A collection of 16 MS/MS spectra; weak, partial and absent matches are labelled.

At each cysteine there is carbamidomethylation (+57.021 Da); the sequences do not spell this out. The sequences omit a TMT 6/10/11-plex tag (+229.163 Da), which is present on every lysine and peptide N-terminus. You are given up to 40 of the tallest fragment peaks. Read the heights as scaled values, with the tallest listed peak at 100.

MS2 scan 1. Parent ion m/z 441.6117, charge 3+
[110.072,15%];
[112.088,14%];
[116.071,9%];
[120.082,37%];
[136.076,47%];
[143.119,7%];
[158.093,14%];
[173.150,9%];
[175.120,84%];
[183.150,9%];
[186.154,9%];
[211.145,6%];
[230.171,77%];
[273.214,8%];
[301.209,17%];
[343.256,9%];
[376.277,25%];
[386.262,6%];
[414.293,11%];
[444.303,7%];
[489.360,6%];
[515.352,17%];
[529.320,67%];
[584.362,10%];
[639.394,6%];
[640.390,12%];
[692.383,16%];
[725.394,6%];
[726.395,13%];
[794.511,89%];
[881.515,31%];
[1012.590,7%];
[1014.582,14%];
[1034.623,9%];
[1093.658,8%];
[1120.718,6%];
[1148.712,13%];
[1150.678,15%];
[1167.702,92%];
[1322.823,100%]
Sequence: ALDYVKR
Posterior probability: 95%
Precursor error: +0.7 ppm | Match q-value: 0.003
Peak identities: 175.12 -> y1, 794.51 -> y4, 301.21 -> b1, 414.29 -> b2, 529.32 -> b3, 692.38 -> b4, 1148.71 -> b6, 158.09 -> y1-NH3, 515.35 -> y2-NH3, 273.21 -> a1, 1120.72 -> a6, 1322.82 -> precursor, 112.09 -> imm(R-NH3), 136.08 -> imm(Y), 230.17 -> tag ion

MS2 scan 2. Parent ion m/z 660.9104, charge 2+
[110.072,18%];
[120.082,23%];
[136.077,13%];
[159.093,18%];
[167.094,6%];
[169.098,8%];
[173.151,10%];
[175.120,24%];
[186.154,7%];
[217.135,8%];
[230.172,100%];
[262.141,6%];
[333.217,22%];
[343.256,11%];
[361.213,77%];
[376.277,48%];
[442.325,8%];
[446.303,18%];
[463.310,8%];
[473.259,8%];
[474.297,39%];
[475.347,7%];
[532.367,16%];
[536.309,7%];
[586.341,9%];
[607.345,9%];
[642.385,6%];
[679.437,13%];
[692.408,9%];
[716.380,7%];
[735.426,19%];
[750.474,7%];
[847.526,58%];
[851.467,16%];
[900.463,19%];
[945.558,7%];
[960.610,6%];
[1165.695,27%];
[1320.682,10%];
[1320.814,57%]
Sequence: MIPAFGVK
Posterior probability: 99%
Precursor error: +1.6 ppm | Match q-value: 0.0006
Peak identities: 376.28 -> y1, 475.35 -> y2, 532.37 -> y3, 679.44 -> y4, 750.47 -> y5, 847.53 -> y6, 960.61 -> y7, 361.21 -> b1, 474.30 -> b2, 642.39 -> b4, 333.22 -> a1, 446.30 -> a2, 1320.81 -> precursor, 169.10 -> internal-PA, 120.08 -> imm(F), 230.17 -> tag ion

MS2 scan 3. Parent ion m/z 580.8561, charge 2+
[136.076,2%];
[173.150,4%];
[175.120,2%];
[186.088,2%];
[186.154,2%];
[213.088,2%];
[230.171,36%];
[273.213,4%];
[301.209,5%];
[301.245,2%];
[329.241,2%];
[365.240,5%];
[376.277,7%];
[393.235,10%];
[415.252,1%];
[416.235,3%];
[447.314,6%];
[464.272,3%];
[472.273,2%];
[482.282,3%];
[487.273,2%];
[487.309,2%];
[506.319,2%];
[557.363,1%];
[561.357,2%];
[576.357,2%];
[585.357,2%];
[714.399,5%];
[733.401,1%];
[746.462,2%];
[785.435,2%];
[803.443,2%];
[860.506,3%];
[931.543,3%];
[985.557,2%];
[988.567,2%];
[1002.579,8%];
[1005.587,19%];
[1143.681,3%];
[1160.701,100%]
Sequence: ANGLEAK
Posterior probability: 99%
Precursor error: +0.8 ppm | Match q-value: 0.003
Peak identities: 376.28 -> y1, 447.31 -> y2, 576.36 -> y3, 746.46 -> y5, 860.51 -> y6, 301.21 -> b1, 415.25 -> b2, 472.27 -> b3, 585.36 -> b4, 714.40 -> b5, 785.44 -> b6, 273.21 -> a1, 557.36 -> a4, 1160.70 -> precursor, 230.17 -> tag ion

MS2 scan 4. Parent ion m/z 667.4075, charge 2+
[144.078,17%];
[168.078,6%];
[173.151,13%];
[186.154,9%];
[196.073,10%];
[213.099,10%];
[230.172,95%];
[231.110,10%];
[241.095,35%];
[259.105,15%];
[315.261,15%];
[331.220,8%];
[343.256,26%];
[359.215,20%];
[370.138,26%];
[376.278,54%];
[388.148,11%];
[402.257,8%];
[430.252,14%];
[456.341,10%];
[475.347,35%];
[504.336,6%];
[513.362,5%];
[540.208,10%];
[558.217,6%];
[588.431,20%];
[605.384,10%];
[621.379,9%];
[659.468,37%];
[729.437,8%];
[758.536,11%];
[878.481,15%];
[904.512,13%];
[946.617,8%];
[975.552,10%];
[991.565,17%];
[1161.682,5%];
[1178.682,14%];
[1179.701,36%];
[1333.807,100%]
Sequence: LLGSETQK
Posterior probability: 70%
Also possible: LIGSETQK (25%)
The sequence fits with Ile and with Leu.
Peak identities (top candidate): 376.28 -> y1, 504.34 -> y2, 605.38 -> y3, 878.48 -> y6, 991.57 -> y7, 343.26 -> b1, 456.34 -> b2, 513.36 -> b3, 729.44 -> b5, 315.26 -> a1, 1333.81 -> precursor, 230.17 -> tag ion

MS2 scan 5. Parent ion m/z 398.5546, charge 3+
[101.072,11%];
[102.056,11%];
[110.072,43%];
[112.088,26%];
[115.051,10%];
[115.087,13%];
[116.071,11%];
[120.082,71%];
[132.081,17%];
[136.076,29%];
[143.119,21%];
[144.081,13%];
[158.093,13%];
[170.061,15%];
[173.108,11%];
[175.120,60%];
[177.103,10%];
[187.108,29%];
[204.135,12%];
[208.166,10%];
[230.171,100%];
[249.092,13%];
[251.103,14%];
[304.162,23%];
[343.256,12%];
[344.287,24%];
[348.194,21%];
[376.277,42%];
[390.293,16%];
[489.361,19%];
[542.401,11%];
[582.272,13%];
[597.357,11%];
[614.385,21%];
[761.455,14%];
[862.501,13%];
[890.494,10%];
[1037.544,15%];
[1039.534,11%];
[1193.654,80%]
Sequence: IRDFEER
Posterior probability: 99%
Precursor error: +1.4 ppm | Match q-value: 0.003
Peak identities: 175.12 -> y1, 304.16 -> y2, 343.26 -> b1, 614.39 -> b3, 761.46 -> b4, 890.49 -> b5, 158.09 -> y1-NH3, 597.36 -> b3-NH3, 862.50 -> a5, 1193.65 -> precursor, 102.06 -> imm(E), 112.09 -> imm(R-NH3), 120.08 -> imm(F), 230.17 -> tag ion

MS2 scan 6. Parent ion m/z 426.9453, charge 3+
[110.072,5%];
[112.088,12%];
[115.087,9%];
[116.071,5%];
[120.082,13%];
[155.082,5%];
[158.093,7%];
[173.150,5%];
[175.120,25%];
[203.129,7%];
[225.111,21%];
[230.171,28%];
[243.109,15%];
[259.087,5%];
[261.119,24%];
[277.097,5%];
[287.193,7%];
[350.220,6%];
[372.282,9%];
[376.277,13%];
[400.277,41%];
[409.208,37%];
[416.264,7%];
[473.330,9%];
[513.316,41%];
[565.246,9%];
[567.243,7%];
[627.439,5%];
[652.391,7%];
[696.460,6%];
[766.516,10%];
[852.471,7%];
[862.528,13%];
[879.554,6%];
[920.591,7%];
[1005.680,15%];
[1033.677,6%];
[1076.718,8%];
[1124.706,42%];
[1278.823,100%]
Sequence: GLPLRPGIAR
Posterior probability: 99%
Precursor error: +0.5 ppm | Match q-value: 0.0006
Peak identities: 175.12 -> y1, 416.26 -> y4, 513.32 -> y5, 879.55 -> y8, 287.19 -> b1, 400.28 -> b2, 766.52 -> b5, 920.59 -> b7, 1033.68 -> b8, 158.09 -> y1-NH3, 652.39 -> y6-NH3, 862.53 -> y8-NH3, 372.28 -> a2, 1005.68 -> a8, 1278.82 -> precursor, 112.09 -> imm(R-NH3), 230.17 -> tag ion

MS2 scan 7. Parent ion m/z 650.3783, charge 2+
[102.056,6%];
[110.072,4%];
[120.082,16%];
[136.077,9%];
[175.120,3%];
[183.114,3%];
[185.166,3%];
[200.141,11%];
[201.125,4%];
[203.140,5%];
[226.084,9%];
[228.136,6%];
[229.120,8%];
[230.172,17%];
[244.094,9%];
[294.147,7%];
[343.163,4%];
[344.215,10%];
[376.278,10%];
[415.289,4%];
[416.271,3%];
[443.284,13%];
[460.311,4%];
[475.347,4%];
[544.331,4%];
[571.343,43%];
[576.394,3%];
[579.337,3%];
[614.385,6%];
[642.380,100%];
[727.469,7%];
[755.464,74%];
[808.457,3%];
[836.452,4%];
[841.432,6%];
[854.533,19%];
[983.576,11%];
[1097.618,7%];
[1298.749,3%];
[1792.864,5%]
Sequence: NVQALVENLA
Posterior probability: 99%
Precursor error: +1.8 ppm | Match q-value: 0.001
Peak identities: 203.14 -> y2, 344.22 -> b1, 443.28 -> b2, 571.34 -> b3, 642.38 -> b4, 755.46 -> b5, 854.53 -> b6, 983.58 -> b7, 1097.62 -> b8, 415.29 -> a2, 614.39 -> a4, 727.47 -> a5, 200.14 -> internal-VQ-CO, 201.13 -> internal-VE-CO, 226.08 -> internal-EN-H2O, 228.14 -> internal-VQ, 229.12 -> internal-VE, 244.09 -> internal-EN, 343.16 -> internal-VEN, 102.06 -> imm(E), 230.17 -> tag ion

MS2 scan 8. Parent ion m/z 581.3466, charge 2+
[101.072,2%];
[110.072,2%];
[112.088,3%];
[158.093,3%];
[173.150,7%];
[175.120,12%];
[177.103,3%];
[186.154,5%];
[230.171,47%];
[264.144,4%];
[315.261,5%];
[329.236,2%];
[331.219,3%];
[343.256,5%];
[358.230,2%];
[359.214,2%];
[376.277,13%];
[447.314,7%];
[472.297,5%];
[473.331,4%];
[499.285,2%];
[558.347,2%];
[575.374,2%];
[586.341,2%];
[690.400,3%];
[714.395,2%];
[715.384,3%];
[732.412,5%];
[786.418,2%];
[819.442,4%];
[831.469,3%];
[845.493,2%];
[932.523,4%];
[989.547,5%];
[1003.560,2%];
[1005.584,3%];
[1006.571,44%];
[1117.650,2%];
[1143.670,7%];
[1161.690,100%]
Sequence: LEDAGAK
Posterior probability: 99%
Precursor error: -1.8 ppm | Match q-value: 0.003
Peak identities: 376.28 -> y1, 447.31 -> y2, 575.37 -> y4, 690.40 -> y5, 819.44 -> y6, 343.26 -> b1, 472.30 -> b2, 715.38 -> b5, 786.42 -> b6, 558.35 -> y4-NH3, 315.26 -> a1, 1161.69 -> precursor, 230.17 -> tag ion

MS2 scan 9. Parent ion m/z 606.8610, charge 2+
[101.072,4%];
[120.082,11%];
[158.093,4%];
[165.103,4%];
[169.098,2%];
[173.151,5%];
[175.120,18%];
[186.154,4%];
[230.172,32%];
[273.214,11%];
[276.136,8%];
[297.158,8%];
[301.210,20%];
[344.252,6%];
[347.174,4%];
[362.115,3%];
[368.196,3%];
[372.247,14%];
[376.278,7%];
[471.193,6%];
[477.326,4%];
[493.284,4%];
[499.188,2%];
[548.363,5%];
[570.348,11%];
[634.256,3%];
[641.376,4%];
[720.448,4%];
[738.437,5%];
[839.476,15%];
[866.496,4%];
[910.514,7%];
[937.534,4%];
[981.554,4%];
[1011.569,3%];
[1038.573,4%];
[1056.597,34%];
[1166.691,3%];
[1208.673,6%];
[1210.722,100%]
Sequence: AAPTPAQAVR picked at isotope +2
Posterior probability: 99%
Peak identities: 175.12 -> y1, 641.38 -> y6, 839.48 -> y8, 910.51 -> y9, 301.21 -> b1, 372.25 -> b2, 570.35 -> b4, 738.44 -> b6, 866.50 -> b7, 937.53 -> b8, 158.09 -> y1-NH3, 273.21 -> a1, 344.25 -> a2, 1210.72 -> precursor, 297.16 -> internal-PAQ, 368.20 -> internal-PAQA, 101.07 -> imm(Q), 230.17 -> tag ion

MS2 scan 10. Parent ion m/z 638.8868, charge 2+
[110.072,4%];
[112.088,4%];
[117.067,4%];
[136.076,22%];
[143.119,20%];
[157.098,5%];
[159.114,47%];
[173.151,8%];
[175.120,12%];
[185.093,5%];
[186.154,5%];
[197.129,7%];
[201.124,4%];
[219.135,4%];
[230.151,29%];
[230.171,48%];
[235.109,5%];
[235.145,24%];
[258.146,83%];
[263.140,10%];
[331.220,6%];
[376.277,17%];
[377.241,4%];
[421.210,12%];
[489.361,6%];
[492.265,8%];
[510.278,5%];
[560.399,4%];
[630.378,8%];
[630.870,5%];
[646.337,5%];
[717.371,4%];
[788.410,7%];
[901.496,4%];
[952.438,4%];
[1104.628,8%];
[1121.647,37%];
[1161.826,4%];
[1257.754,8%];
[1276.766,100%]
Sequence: TSNNAALK
Posterior probability: 85%
Precursor error: +3.0 ppm | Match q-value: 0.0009
Peak identities: 376.28 -> y1, 489.36 -> y2, 560.40 -> y3, 331.22 -> b1, 646.34 -> b4, 717.37 -> b5, 788.41 -> b6, 901.50 -> b7, 630.38 -> precursor-NH3(2+), 1276.77 -> precursor, 230.17 -> tag ion

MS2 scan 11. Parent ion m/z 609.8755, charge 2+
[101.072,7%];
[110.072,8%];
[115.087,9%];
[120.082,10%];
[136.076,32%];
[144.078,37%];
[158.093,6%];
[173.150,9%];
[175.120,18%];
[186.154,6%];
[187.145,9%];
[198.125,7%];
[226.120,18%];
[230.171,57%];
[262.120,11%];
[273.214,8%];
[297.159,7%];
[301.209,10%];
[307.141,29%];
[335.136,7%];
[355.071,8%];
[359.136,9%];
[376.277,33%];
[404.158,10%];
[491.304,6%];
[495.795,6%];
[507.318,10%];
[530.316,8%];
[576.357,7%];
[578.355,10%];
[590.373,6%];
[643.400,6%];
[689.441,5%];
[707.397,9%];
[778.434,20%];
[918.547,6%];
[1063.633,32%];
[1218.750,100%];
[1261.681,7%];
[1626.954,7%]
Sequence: ATQLAEK
Posterior probability: 55%
Peak identities: 376.28 -> y1, 576.36 -> y3, 689.44 -> y4, 918.55 -> y6, 301.21 -> b1, 530.32 -> b3, 643.40 -> b4, 273.21 -> a1, 1218.75 -> precursor, 101.07 -> imm(Q), 230.17 -> tag ion

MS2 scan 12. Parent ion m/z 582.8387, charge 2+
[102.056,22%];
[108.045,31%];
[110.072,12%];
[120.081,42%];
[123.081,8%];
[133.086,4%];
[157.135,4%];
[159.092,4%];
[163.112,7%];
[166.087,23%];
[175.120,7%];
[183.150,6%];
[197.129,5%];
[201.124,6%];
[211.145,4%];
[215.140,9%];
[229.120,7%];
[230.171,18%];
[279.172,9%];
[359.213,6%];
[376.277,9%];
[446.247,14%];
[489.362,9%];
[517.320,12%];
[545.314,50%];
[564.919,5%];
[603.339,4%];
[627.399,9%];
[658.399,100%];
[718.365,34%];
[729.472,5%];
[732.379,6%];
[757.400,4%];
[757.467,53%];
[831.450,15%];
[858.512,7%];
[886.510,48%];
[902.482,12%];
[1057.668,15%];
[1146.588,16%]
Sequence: ESVLVELF
Posterior probability: 50%
Also possible: ESVIVELF (50%)
The sequence fits with Ile and with Leu.
Peak identities (top candidate): 166.09 -> y1, 279.17 -> y2, 359.21 -> b1, 446.25 -> b2, 545.31 -> b3, 658.40 -> b4, 757.47 -> b5, 886.51 -> b6, 517.32 -> a3, 729.47 -> a5, 858.51 -> a6, 201.12 -> internal-VE-CO, 229.12 -> internal-VE, 102.06 -> imm(E), 120.08 -> imm(F), 230.17 -> tag ion

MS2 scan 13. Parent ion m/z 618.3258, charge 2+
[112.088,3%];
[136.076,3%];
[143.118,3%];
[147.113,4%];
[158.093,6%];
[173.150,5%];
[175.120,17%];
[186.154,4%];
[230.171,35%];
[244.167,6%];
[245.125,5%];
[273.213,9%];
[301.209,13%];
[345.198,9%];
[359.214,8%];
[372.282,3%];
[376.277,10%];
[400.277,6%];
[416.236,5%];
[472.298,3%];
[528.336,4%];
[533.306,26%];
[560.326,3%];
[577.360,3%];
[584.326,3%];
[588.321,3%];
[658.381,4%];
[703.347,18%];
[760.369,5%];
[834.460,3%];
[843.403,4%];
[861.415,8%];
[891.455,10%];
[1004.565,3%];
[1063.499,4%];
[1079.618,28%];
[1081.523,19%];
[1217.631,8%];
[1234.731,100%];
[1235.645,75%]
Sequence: DSGVDGTLSR
Posterior probability: 99%
Precursor error: +1.1 ppm | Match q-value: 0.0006
Peak identities: 175.12 -> y1, 533.31 -> y5, 891.46 -> y9, 345.20 -> b1, 588.32 -> b4, 703.35 -> b5, 760.37 -> b6, 861.42 -> b7, 158.09 -> y1-NH3, 245.13 -> y2-NH3, 843.40 -> b7-H2O, 560.33 -> a4, 1235.65 -> precursor, 112.09 -> imm(R-NH3), 230.17 -> tag ion

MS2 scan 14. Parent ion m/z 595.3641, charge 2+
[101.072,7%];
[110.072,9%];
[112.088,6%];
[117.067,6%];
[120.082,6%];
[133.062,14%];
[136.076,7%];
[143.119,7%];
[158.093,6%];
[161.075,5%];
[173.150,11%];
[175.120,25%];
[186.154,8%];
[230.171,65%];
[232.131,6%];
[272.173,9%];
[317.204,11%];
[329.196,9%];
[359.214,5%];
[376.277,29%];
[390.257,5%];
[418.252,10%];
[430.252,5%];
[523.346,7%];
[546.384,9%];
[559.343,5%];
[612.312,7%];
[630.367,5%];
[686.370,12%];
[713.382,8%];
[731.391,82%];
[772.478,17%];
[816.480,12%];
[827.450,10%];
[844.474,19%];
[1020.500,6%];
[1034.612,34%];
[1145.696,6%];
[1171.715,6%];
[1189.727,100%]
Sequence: STPEGLK
Posterior probability: 40%
Peak identities: 376.28 -> y1, 546.38 -> y3, 772.48 -> y5, 317.20 -> b1, 418.25 -> b2, 390.26 -> a2, 1189.73 -> precursor, 230.17 -> tag ion

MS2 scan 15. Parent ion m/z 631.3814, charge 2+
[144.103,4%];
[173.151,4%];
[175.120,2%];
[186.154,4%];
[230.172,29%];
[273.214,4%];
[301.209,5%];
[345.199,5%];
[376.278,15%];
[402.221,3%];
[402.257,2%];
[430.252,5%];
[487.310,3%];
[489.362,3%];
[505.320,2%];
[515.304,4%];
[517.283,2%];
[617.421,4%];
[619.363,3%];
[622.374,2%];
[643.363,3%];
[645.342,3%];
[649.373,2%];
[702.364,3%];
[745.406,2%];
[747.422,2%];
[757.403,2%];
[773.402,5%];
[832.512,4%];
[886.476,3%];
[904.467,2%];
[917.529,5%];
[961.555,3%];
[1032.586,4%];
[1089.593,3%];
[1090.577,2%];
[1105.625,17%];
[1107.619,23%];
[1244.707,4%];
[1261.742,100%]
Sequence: AQ[Deamidated]SQGALK
Posterior probability: 99%
Precursor error: +3.1 ppm | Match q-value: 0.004
Peak identities: 376.28 -> y1, 489.36 -> y2, 617.42 -> y4, 832.51 -> y6, 961.56 -> y7, 301.21 -> b1, 430.25 -> b2, 517.28 -> b3, 645.34 -> b4, 702.36 -> b5, 773.40 -> b6, 273.21 -> a1, 402.26 -> a2, 745.41 -> a6, 622.37 -> precursor-H2O(2+), 230.17 -> tag ion

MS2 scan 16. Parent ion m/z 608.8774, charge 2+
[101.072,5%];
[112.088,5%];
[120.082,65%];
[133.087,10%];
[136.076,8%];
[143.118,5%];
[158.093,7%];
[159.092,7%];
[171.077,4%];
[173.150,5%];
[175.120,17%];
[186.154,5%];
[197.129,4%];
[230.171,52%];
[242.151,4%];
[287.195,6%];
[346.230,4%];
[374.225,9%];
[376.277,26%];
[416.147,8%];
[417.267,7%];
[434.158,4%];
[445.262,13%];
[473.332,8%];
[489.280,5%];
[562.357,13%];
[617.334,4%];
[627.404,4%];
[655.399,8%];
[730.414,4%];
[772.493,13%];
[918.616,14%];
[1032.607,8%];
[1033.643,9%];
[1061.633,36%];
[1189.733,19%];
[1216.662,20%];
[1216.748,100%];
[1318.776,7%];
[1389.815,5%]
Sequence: GSAPIWK
Posterior probability: 98%
Precursor error: +1.7 ppm | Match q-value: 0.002
Peak identities: 376.28 -> y1, 562.36 -> y2, 772.49 -> y4, 287.20 -> b1, 374.23 -> b2, 445.26 -> b3, 655.40 -> b5, 346.23 -> a2, 417.27 -> a3, 627.40 -> a5, 1216.75 -> precursor, 159.09 -> imm(W), 230.17 -> tag ion

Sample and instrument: The sample comes from Cupriavidus necator H16. enzyme=trypsin. Analysis was carried out on Q Exactive. Fragment m/z values are singly charged equivalents where a charge could be assigned, and as recorded otherwise.